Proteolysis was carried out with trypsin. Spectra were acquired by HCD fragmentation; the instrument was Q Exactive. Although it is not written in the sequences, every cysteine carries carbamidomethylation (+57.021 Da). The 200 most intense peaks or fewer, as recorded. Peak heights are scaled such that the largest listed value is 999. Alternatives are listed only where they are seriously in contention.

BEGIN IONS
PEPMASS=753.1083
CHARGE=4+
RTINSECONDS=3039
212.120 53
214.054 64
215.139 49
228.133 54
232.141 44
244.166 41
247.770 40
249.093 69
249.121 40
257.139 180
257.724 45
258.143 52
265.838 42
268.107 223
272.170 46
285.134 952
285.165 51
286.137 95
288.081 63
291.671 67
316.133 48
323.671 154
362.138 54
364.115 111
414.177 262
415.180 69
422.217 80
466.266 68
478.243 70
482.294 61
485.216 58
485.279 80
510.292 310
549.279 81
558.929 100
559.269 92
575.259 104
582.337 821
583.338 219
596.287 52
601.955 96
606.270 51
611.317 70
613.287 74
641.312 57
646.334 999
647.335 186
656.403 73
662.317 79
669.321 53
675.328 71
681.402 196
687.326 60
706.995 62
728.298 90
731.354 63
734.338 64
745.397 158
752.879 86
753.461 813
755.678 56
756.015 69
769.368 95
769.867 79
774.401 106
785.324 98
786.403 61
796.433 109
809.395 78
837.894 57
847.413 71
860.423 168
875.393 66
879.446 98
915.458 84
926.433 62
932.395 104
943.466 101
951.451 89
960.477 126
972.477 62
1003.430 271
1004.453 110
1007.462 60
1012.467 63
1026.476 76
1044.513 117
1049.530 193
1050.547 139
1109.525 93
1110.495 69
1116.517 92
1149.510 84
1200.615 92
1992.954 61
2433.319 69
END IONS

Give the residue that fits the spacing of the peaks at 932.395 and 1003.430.
Measured gap 71.035 versus residue mass 71.037: a match to alanine (A).

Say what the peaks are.
232.141: y2, 478.243: y4, 549.279: y5, 646.334: y6, 323.671: y6^2, 745.397: y7, 860.423: y8, 1007.462: y9, 285.134: b2, 414.177: b3, 485.216: b4, 728.298: b6, 785.324: b7, 932.395: b8, 1003.430: b9, 1116.517: b10, 769.368: b14^2, 837.894: b15^2, 558.929: b15^3, 951.451: b18^2, 755.678: b21^3, 582.337: y6-CH4SO, 291.671: y6-CH4SO^2, 681.402: y7-CH4SO, 796.433: y8-CH4SO, 943.466: y9-CH4SO, 1044.513: y10-CH4SO, 257.139: a2, 228.133: internal IN, 258.143: internal GVT, 316.133: internal PAM[+15.9949], 362.138: internal M[+15.9949]DV, 364.115: internal TM[+15.9949]D, 422.217: internal HGIN, 286.137: b2 isotope, 415.180: b3 isotope, 583.338: y6-CH4SO isotope, 647.335: y6 isotope, 756.015: b21^3 isotope, 769.867: b14^2 isotope

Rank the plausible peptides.
FHEAQDGFAIHGINHAGVTM[+15.9949]DVPAM[+15.9949]VGR, 0.99

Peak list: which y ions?
y2, y4, y5, y6, y7, y8 and y9.

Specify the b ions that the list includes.
b2, b3, b4, b6, b7, b8, b9, b10, b14, b15, b18 and b21.